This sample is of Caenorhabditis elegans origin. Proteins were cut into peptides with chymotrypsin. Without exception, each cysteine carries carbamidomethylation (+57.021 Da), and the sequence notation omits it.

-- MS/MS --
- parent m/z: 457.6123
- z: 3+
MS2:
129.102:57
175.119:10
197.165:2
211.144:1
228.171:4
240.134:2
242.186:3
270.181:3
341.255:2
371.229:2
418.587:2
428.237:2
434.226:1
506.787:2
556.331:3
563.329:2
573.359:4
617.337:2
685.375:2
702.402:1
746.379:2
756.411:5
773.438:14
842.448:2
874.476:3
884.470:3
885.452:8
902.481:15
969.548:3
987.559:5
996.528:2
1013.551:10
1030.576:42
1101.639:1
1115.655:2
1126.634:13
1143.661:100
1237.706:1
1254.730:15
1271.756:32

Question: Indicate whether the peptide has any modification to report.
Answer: No, none to report.

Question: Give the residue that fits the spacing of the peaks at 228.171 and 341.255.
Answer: Delta = 113.084; match: leucine or isoleucine (L/I) (residue mass 113.084).

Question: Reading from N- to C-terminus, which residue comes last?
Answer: It is arginine (R).

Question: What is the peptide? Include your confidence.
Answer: VKLKEAEKNRR
Estimated confidence: high

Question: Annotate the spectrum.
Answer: y9 at 1143.661; y8 at 1030.576; y10 at 1271.756; y7 at 902.481; y10-NH3 at 1254.730; y6 at 773.438; y9-NH3 at 1126.634; y8-NH3 at 1013.551; y1 at 175.119; y7-NH3 at 885.452; y6-NH3 at 756.411; y4 at 573.359; b2 at 228.171; int KL at 242.186; y7-H2O at 884.470; y4-NH3 at 556.331; b3 at 341.255; y5-NH3 at 685.375; y9-H2O^2+ at 563.329; y8-H2O^2+ at 506.787; y3-NH3 at 428.237; int LKE at 371.229; b2-NH3 at 211.144; y5 at 702.402

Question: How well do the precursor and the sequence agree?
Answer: -0.2 ppm, based on a calculated m/z of 457.6124.